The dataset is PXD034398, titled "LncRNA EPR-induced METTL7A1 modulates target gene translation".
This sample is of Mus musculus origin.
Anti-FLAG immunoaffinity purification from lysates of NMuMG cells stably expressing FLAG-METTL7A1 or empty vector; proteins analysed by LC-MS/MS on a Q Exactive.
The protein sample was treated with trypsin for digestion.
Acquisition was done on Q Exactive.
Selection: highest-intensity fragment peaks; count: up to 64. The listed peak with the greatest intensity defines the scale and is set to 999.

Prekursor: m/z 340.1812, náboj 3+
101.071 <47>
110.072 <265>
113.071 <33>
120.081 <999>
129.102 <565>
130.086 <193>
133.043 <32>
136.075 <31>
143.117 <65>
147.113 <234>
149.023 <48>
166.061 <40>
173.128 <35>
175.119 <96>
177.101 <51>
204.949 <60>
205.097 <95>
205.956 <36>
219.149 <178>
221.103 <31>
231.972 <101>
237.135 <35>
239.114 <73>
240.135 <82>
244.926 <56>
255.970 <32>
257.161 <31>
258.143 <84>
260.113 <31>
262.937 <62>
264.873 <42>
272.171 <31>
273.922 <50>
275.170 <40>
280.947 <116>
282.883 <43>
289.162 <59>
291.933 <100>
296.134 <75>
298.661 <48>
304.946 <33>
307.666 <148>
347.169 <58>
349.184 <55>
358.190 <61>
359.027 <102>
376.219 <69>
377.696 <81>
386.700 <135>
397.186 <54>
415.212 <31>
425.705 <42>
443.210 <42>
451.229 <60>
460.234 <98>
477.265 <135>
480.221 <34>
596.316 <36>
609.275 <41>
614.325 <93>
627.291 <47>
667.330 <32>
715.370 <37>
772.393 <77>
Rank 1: VFGTHTTQK
Chance of being right: 0.99
Elemental formula: C45H71N13O14
Mass error: -2.5 ppm
Matched intensity: 69%
Bonds covered: 8 of 8
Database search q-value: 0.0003
Protein match: Kinesin-like protein KIF23 (Kif23, E9Q5G3)
Protein's organism: Mus musculus
Residues the ladder does not order: none
Peak identities: [(101.071, "imm Q"), (110.072, "imm H"), (120.081, "imm F"), (129.102, "y1-H2O"), (130.086, "y1-NH3"), (147.113, "y1"), (177.101, "internal FG-CO"), (205.097, "internal FG"), (219.149, "a2"), (221.103, "internal TH-H2O"), (239.114, "internal TH"), (257.161, "y2-H2O"), (258.143, "y2-NH3"), (275.170, "y2"), (296.134, "internal GTH"), (298.661, "y5-H2O^2"), (307.666, "y5^2"), (349.184, "y6-H2O^2"), (358.190, "y6^2"), (376.219, "y3"), (377.696, "y7-H2O^2"), (386.700, "y7^2"), (451.229, "y8-H2O^2"), (460.234, "y8^2"), (477.265, "y4"), (596.316, "y5-H2O"), (614.325, "y5"), (715.370, "y6"), (772.393, "y7")]